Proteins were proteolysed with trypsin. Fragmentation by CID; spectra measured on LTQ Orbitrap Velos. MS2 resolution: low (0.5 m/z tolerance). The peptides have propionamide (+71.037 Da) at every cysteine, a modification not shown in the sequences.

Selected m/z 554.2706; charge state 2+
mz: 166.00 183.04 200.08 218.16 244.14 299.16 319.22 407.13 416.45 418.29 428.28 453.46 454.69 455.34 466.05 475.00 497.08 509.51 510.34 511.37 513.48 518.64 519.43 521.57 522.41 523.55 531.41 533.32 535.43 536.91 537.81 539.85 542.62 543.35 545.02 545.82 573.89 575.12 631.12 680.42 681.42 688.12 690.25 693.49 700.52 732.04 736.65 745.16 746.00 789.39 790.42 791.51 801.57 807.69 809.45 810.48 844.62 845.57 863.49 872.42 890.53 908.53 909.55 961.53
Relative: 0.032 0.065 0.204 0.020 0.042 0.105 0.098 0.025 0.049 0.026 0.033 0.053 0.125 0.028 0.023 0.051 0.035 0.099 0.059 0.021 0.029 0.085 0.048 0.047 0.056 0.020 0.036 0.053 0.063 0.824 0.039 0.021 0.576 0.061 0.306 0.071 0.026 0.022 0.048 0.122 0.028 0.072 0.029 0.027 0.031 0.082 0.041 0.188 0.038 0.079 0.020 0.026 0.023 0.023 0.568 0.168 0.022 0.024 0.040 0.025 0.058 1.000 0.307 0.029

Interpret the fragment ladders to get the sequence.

Converting the precursor at m/z 554.2706 (2+) to neutral mass gives 1106.527 Da.

Beginning at water plus a proton (19.018), read the y ions from the C-terminus:
y2 218.16: +199.14 = a gap that may be A + K/Q (this step gives no order)
y3 319.22: +101.06 = T
y4 418.29: +99.07 = V
y5 533.32: +115.03 = D
y6 680.42: +147.10 = a gap consistent with F, or M(+15.99)
y7 809.45: +129.03 = E
y8 908.53: +99.08 = V
Going from the last y ion to the whole peptide (MH+): 199.00 = a gap that may be A + K/Q (this step gives no order)

b series, reading in from the N-terminus, initial value a proton (1.007):
b2 200.08: +199.07 = a gap that may be A + K/Q (this step gives no order)
b3 299.16: +99.08 = V
b4 428.28: +129.12 = E
b6 690.25: +261.97 = a gap that may be D + F, or D + M(+15.99), or M + M, or V + Y (this step gives no order)
b7 789.39: +99.14 = V
b9 961.53: +172.14 = a gap that may be A + T, or D + G (this step gives no order)
MH+ minus water minus the last b ion: 127.99 = K/Q

Across the two ladders, b 961.53 to the complement of y 218.16: 71.15 = A

Combined: [gap 199.07]VE[gap 147.10]DVTA(K/Q). These steps give only the mass of each gap.

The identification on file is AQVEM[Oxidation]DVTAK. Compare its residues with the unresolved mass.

199.07 Da is AQ, whose residues add up to 199.096.
147.10 Da is M[Oxidation], whose residues add up to 147.035.
Calculated mass 1106.528 Da; observed 1106.527 Da.

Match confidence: firm, 99%
Peak labels:
183.04	b2-NH3
200.08	b2
218.16	y2
299.16	b3
319.22	y3
418.29	y4
428.28	b4
454.69	y8++
518.64	y9++
533.32	y5
545.02	p-H2O++
680.42	y6
681.42	y6 isotope
690.25	b6
789.39	b7
790.42	b7 isotope
791.51	y7-H2O
809.45	y7
810.48	y7 isotope
872.42	b8-H2O
908.53	y8
909.55	y8 isotope
961.53	b9